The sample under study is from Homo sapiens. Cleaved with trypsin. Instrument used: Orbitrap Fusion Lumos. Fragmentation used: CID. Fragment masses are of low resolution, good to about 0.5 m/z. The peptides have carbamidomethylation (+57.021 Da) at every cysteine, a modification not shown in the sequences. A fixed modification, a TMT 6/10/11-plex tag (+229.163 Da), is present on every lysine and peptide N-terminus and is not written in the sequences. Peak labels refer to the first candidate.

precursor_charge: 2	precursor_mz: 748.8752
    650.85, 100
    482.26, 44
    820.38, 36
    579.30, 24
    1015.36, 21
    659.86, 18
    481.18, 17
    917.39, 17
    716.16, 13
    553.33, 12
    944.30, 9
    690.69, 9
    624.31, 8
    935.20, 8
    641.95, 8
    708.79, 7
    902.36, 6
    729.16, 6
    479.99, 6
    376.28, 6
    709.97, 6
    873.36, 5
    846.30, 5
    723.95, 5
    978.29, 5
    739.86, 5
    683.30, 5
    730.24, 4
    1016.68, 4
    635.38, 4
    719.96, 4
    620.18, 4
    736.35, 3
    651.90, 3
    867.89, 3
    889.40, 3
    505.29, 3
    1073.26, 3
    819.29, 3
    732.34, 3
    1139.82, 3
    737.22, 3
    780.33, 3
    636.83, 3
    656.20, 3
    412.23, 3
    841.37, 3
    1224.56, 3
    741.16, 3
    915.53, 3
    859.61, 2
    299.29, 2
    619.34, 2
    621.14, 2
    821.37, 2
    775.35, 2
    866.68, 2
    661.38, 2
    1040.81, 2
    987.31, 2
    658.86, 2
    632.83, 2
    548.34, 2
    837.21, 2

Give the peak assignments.
482.26 [y4] | 820.38 [y8] | 579.30 [b3-H3PO4] | 1015.36 [b7] | 917.39 [b7-H3PO4] | 553.33 [y5] | 944.30 [b6] | 624.31 [y6] | 873.36 [b5] | 846.30 [b6-H3PO4] | 739.86 [precursor-H2O++] | 889.40 [y9-H3PO4] | 412.23 [b2-H3PO4] | 1224.56 [b10-H3PO4] | 821.37 [y8 isotope] | 775.35 [b5-H3PO4]

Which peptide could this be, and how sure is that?
S[Phospho]LS[Phospho]PVAAPPLR - 0.99

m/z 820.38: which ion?
At m/z 820.38 the ion is y8, which denotes the last 8 residues (PVAAPPLR), charge 1+.

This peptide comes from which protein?
Putative RNA-binding protein 15B (RBM15B, Q8NDT2), residues 265 to 275.